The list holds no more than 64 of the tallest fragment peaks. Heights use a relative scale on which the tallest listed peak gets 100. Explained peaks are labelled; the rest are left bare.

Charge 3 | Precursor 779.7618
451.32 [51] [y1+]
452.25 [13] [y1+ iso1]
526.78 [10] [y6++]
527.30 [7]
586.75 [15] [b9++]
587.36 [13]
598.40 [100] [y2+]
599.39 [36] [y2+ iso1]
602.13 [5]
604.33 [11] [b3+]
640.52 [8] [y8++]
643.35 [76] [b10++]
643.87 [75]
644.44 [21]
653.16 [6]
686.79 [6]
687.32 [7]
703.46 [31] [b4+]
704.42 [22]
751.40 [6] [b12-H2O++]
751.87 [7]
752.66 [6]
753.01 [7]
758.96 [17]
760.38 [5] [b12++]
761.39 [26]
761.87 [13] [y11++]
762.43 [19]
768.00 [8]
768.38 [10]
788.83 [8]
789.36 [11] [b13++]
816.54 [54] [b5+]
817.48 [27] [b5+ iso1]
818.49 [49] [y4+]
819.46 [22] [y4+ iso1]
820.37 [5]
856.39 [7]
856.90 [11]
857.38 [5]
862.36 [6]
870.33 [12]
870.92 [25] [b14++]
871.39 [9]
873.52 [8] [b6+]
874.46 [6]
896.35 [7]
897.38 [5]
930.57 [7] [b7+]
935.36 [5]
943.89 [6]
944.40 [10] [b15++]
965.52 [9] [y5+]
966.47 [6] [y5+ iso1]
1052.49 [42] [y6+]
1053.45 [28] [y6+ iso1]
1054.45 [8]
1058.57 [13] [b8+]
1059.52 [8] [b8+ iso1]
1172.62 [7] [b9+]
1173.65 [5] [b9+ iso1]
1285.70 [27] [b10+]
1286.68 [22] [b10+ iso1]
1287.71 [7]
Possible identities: {"[+304.2071]-GEIVIGGQNISM[+15.9949]GYFK[+304.2071]": "firm, 99%"}
Modifications: a TMTpro tag on the N-terminus, oxidation on M12 and a TMTpro tag on K16 | Chemical formula: C93[13C]14H171N21[15N]4O30S | Error: -2.6 ppm | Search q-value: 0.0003 | Protein match: Long-chain-fatty-acid--CoA ligase 4 (ACSL4, O60488) | Organism: Homo sapiens | Residues the ladder does not order: G1-I3

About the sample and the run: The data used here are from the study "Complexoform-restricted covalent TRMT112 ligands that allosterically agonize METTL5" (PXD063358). The biological source of the sample is Homo sapiens. Digestion protease: trypsin. Note that fragmentation was by CID. Fragment masses are of low resolution, good to about 0.5 m/z.